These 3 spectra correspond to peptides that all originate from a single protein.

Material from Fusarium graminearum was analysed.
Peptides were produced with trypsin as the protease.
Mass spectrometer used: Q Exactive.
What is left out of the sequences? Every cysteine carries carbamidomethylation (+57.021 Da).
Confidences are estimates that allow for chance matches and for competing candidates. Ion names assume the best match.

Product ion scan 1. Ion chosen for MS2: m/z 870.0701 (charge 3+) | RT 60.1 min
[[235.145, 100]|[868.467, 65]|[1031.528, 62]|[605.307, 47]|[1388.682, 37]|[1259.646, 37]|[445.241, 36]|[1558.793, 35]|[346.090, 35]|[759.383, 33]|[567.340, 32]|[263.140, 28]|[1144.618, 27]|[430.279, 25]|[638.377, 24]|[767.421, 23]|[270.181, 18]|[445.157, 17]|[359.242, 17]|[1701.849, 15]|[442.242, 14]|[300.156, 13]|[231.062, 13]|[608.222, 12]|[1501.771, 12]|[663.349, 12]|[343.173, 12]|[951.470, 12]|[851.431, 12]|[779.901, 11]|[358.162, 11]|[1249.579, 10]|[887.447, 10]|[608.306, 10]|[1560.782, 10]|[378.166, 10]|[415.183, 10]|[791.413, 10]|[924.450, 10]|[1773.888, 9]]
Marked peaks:
235.145 → a2+
868.467 → y8+
1031.528 → y9+
1388.682 → y12+
1259.646 → y11+
1558.793 → y14+
346.090 → int DDD
567.340 → y5+
263.140 → b2+
1144.618 → y10+
430.279 → y4+
638.377 → y6+
767.421 → y7+
445.157 → int VDDD
359.242 → y3+
1701.849 → y15+
300.156 → int VEA
231.062 → int DD
608.222 → b5+
1501.771 → y13+
951.470 → y17++
851.431 → y15++
779.901 → y14++
358.162 → int LED
378.166 → b3+
415.183 → int DVEA
ID: YVDDDVEAE[Methyl]GLEDLYTEAHAAIR
How sure: 0.85
Competing matches: none in contention

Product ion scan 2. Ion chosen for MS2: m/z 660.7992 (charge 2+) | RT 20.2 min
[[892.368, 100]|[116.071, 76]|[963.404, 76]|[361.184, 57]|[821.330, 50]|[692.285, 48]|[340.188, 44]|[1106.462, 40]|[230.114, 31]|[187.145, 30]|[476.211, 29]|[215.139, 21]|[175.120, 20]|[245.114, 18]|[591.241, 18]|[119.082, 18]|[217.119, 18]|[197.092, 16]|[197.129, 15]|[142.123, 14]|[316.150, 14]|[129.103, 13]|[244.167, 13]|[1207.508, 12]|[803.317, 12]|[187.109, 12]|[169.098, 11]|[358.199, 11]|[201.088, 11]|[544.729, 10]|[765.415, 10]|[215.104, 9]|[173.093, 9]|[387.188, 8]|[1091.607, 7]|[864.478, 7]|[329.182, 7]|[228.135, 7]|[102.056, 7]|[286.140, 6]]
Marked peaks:
892.368 → y8+
963.404 → y9+
361.184 → y3+
821.330 → y7+
692.285 → y6+
340.188 → b3-H2O+
1106.462 → y10+
187.145 → a2+
476.211 → y4+
215.139 → b2+
175.120 → y1+
245.114 → int TE[Methyl]
591.241 → y5+
217.119 → int TE[Methyl]-CO
197.092 → int E[Methyl]A-H2O
197.129 → b2-H2O+
316.150 → int TE[Methyl]A
1207.508 → y11+
803.317 → y7-H2O+
187.109 → int E[Methyl]A-CO
358.199 → b3+
201.088 → int AE
544.729 → y10-H2O++
215.104 → int E[Methyl]A
173.093 → int AE-CO
387.188 → int TE[Methyl]AA
102.056 → Imm-E
286.140 → int E[Methyl]AA
ID: LTE[Methyl]AAETDDGER
How sure: 0.90
Competing matches: none in contention

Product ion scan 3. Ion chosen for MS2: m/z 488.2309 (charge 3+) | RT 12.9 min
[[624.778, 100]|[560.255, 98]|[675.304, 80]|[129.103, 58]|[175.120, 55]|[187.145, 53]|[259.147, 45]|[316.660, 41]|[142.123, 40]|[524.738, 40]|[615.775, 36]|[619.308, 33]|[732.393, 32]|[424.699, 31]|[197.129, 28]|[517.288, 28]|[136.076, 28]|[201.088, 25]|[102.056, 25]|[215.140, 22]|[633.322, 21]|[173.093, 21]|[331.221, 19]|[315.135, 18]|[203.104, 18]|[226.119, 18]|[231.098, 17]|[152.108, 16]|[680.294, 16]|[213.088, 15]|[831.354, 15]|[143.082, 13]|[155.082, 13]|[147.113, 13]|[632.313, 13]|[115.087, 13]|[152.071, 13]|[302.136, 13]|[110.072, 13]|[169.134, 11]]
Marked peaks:
624.778 → y11++
560.255 → y10++
675.304 → y12++
175.120 → y1+
187.145 → a2+
259.147 → y4++
316.660 → y5++
524.738 → y9++
615.775 → y11-H2O++
424.699 → y7++
197.129 → b2-H2O+
517.288 → y4+
201.088 → int EA
102.056 → Imm-E
215.140 → b2+
173.093 → int EA-CO
331.221 → y2+
203.104 → int TE-CO
231.098 → int TE
213.088 → int TE-H2O
143.082 → int AA
632.313 → y5+
115.087 → int AA-CO
302.136 → int TEA
ID: LTEAAETDDGERR
How sure: 0.99
Competing matches: none in contention

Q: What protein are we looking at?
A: Large ribosomal subunit protein uL18 C-terminal eukaryotes domain-containing protein (FUG_LOCUS178998, A0A2H3GVD0, Gibberella zeae).

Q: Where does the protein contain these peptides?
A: LTEAAETDDGER (130-141), LTEAAETDDGERR (130-142), YVDDDVEAEGLEDLYTEAHAAIR (228-250).

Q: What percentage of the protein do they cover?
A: A total of 36 of 301 residues (12%).